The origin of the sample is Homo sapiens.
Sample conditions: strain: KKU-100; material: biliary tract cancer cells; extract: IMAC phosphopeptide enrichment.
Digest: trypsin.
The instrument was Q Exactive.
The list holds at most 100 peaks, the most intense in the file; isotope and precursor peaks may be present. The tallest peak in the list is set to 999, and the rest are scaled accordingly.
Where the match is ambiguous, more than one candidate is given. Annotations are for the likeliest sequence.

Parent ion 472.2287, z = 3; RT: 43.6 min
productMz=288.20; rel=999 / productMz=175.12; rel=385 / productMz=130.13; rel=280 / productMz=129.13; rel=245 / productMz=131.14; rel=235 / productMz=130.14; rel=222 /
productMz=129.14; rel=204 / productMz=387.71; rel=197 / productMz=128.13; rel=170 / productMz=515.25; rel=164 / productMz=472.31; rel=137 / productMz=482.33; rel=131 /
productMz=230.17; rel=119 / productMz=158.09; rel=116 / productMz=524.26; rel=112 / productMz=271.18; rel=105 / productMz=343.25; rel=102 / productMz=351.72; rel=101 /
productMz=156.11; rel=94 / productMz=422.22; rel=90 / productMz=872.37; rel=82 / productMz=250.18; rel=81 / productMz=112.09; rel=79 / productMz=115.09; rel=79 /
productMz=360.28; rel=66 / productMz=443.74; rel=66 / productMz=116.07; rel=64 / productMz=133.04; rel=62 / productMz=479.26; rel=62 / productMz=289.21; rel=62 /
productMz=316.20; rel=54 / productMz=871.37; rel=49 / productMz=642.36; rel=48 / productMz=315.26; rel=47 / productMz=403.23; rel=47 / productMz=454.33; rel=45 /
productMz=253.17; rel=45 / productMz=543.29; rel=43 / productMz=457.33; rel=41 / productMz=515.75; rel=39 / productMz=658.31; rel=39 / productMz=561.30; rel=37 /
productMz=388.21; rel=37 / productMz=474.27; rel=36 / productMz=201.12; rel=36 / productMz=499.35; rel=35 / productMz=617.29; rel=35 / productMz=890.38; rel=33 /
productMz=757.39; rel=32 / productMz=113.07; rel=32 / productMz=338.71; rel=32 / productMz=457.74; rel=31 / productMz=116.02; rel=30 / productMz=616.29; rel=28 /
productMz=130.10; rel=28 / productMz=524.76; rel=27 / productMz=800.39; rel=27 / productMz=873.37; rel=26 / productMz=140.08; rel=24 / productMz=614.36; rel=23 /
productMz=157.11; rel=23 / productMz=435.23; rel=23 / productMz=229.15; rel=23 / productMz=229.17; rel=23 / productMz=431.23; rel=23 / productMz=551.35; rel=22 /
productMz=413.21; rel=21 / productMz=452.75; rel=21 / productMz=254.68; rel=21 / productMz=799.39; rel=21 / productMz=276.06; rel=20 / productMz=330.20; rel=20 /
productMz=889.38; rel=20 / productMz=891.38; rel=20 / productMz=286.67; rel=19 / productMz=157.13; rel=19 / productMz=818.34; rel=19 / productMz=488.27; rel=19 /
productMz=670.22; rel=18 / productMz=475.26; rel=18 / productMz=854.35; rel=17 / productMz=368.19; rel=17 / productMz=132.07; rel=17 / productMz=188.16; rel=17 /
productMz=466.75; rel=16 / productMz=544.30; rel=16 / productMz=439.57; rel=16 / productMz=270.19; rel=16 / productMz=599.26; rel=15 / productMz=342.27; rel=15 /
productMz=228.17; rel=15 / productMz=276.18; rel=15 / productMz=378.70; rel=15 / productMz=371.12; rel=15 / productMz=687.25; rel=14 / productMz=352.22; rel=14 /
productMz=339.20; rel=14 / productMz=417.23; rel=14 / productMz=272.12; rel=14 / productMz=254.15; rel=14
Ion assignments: 175.12 (y1+), 288.20 (y2+), 403.23 (y3+), 474.27 (y4+), 343.25 (b1+), 499.35 (b2+), 250.18 (b2++), 330.20 (b3++), 387.71 (b4++), 157.11 (y1-H2O+), 158.09 (y1-NH3+), 270.19 (y2-H2O+), 271.18 (y2-NH3+), 543.29 (y5-H3PO4+), 658.31 (y6-H3PO4+), 818.34 (y7-H3PO4+), 482.33 (b2-NH3+), 642.36 (b3-NH3+), 757.39 (b4-NH3+), 378.70 (b4-H2O++), 422.22 (b5-H3PO4++), 457.74 (b6-H3PO4++), 515.25 (b7-H3PO4++), 315.26 (a1+), 439.57 (p-H3PO4+++), 276.06 (C(+57.02)D internal), 112.09 (imm. R-NH3), 133.04 (imm. C(cam)), 230.17 (tag ion), 128.13 (tag reporter), 129.13 (tag reporter), 129.14 (tag reporter), 130.13 (tag reporter), 130.14 (tag reporter), 131.14 (tag reporter), 289.21 (y2+ M+1), 388.21 (b4++ M+1), 515.75 (b7-H3PO4++ M+1)
Best match: (+229.16)-LRC(+57.02)DS(+79.97)ADLR
Conf.: 99%
Could also be: none in contention
Calculated mass: 1413.6639 Da; Mass error: +0.3 ppm; Share of listed intensity explained: 69%; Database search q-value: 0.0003; Protein match: Bcl-2-associated transcription factor 1 (BCLAF1, Q9NYF8); Location: 686-694; Residues the ladder does not order: none